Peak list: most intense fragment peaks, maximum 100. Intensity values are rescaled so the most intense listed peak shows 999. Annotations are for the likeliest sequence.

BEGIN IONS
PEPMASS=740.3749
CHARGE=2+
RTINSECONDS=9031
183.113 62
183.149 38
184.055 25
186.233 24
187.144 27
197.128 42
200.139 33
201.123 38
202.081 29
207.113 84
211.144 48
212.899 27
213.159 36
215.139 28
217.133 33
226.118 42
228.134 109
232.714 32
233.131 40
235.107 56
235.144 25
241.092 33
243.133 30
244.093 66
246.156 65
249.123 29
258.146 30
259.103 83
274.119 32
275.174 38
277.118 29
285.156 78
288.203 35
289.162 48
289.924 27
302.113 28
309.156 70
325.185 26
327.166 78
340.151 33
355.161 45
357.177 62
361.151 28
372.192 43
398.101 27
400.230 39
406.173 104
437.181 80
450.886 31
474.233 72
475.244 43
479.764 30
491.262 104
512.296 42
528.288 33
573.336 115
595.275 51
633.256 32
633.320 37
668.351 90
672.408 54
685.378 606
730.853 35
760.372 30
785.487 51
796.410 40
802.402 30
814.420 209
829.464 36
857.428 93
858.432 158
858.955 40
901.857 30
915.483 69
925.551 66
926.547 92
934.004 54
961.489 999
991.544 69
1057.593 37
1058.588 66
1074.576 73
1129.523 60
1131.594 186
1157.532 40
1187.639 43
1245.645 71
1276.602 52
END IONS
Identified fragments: 289.162 [y2]; 475.244 [y3]; 685.378 [y5]; 814.420 [y6]; 961.489 [y7]; 1074.576 [y8]; 1131.594 [y9]; 1245.645 [y10]; 235.107 [b2]; 406.173 [b4]; 668.351 [y5-NH3]; 796.410 [y6-H2O]; 207.113 [a2]; 183.149 [int. PL-CO]; 202.081 [int. SN]; 211.144 [int. PL]; 241.092 [int. SNG-H2O]; 249.123 [int. FE-CO]; 259.103 [int. SNG]; 277.118 [int. FE]; 285.156 [int. NGI]
Top hit: FSNGIFEPLWNR (secure, 99%)
Formula: C70H98N18O18 | Calculated monoisotopic mass: 1478.7306 Da | Explained intensity: 48% | Bond coverage: 8 of 11 | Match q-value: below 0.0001 | Neutral mass: 1478.735 Da
Further peaks fit a co-eluting peptide: LNEMGM[Oxidation]LVGEIVR, charge 2, m/z 738.88; its peaks: 228.134 [b2]; 357.177 [b3]; 573.336 [y5]; 672.408 [y6]; 785.487 [y7]

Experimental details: This sample is of Chlorobaculum tepidum TLS origin. Experimental condition: material: whole cell lysate; time: 40 hours post incubation. Protease for the digest: trypsin. These are HCD spectra.